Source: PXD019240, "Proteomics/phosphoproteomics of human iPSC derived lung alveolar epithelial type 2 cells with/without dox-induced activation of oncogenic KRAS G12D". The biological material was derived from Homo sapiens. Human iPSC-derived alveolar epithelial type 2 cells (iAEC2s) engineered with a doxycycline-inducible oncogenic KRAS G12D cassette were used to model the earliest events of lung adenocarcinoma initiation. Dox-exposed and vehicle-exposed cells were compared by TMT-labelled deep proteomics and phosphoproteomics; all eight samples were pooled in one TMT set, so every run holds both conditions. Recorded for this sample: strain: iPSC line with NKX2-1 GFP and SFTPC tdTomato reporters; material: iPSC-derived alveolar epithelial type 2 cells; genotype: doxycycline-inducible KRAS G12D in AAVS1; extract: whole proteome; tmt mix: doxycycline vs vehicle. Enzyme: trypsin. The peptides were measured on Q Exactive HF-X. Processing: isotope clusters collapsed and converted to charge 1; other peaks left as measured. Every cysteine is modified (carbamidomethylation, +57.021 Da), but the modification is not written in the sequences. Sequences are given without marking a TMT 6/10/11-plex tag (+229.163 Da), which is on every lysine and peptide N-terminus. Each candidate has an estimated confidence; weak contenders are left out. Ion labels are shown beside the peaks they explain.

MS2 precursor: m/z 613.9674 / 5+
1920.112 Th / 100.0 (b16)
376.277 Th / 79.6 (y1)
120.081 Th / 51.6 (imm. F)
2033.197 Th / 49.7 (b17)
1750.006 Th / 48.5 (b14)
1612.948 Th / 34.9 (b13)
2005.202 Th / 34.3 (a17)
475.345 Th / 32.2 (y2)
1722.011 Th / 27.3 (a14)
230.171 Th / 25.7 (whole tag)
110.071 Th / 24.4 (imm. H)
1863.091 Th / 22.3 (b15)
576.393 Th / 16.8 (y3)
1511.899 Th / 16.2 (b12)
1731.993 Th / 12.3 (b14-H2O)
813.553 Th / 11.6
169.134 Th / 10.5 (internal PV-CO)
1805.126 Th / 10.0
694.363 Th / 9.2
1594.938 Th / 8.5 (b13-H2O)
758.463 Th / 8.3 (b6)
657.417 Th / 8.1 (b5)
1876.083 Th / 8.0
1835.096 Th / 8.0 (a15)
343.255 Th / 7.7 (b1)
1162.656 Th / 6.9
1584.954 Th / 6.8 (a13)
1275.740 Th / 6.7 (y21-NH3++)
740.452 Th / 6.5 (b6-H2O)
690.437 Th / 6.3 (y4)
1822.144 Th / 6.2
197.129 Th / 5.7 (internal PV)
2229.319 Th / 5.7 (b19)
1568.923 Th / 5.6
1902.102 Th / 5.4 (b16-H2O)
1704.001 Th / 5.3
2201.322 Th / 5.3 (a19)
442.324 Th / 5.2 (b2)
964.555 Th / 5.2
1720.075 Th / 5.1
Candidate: LVGGTTPGKGGQTHLGLPVFNTVK (0.99)
Formula: C131[13C]12H236N33[15N]3O37 | Error: +0.0 ppm | Intensity explained: 90% | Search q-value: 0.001 | Source protein: Succinate--CoA ligase [ADP/GDP-forming] subunit alpha, mitochondrial (SUCLG1, P53597) | Residues: 82-105 | Protein's organism: Homo sapiens | Order taken from the database: G3-T5, P7-Q12, P18-V19